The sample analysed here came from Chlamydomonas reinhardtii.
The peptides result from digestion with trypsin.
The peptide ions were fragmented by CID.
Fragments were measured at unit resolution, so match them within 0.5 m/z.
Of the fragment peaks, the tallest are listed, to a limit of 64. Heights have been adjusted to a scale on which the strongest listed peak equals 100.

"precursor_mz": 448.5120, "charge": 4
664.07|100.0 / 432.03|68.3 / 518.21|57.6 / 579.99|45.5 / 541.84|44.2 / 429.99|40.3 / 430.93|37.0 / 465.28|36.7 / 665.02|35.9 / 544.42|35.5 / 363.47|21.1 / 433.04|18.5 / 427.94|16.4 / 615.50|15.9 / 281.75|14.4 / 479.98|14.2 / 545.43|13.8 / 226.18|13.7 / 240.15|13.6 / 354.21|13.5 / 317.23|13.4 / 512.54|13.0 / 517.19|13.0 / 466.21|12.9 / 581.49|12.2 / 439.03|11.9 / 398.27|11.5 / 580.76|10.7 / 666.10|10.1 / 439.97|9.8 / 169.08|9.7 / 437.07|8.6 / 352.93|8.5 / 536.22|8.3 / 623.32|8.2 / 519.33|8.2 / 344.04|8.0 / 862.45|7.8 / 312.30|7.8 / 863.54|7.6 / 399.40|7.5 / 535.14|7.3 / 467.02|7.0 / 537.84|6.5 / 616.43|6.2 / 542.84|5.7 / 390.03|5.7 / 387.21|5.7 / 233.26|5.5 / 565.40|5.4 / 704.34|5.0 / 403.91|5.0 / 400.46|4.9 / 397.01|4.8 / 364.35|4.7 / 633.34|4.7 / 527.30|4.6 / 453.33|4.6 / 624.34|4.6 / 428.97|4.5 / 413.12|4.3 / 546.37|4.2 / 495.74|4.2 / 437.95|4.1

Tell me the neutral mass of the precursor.
1790.019 Da, obtained as 4 × (m/z − 1.00728).

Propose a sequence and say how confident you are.
PAAPQPAAPKPAAPKPGPK - firm, 99%

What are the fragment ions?
398.27 is y4, 623.32 is y6 +PK, 312.30 is y6++, 862.45 is y9 +PAA, 432.03 is y9++, 495.74 is y10++ +K, 544.42 is y11++ +P, 363.47 is y11+++, 579.99 is y12++ +A, 615.50 is y13++ +A, 664.07 is y14++ +P, 518.21 is y16+++ +PQ, 541.84 is y17+++ +A, 169.08 is b2 +PA, 240.15 is b3 +A, 704.34 is b8, 226.18 is y2-H2O, 465.28 is b5 or b10++

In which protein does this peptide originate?
Uncharacterized protein (CHLRE_06g285401v5, A0A2K3DPX1), residues 159 to 177.

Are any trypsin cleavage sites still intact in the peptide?
No missed sites.

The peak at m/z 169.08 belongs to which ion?
The signal at m/z 169.08 is annotated b2: the first 2 residues (PA), charge 1+.